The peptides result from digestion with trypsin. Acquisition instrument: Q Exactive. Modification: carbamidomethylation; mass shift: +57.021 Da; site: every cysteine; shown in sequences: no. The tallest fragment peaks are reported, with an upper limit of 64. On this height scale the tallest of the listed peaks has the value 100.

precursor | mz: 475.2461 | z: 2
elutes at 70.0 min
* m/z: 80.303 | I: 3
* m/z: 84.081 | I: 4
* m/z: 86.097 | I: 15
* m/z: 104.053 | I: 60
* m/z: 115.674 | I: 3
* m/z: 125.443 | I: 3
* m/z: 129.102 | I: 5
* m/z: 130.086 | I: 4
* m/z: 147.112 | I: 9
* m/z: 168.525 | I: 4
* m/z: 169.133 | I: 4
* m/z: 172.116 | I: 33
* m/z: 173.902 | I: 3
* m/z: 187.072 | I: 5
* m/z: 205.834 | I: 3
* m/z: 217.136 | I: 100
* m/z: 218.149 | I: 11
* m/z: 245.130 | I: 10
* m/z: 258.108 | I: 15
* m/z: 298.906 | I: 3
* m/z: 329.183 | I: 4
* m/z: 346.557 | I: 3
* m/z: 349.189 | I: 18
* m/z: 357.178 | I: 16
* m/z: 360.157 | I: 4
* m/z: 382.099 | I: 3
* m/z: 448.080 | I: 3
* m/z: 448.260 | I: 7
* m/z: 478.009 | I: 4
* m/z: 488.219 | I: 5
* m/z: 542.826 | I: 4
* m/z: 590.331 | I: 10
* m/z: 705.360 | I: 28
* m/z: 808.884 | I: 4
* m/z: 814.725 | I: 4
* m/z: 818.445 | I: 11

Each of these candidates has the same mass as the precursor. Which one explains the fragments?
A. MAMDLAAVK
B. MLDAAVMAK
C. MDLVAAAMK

B, MLDAAVMAK. How many b and y ions does each candidate match? 2 for A, 9 for B and 5 for C.

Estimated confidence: near certain, 99%
Fragment ions:
m/z 147.112: y1+
m/z 218.149: y2+
m/z 349.189: y3+
m/z 448.260: y4+
m/z 590.331: y6+
m/z 705.360: y7+
m/z 818.445: y8+
m/z 245.130: b2+
m/z 360.157: b3+
m/z 129.102: y1-H2O+
m/z 130.086: y1-NH3+
m/z 217.136: a2+
m/z 187.072: internal DA
m/z 258.108: internal DAA
m/z 357.178: internal DAAV
m/z 84.081: K-NH3 immonium
m/z 86.097: L/I immonium
m/z 104.053: M immonium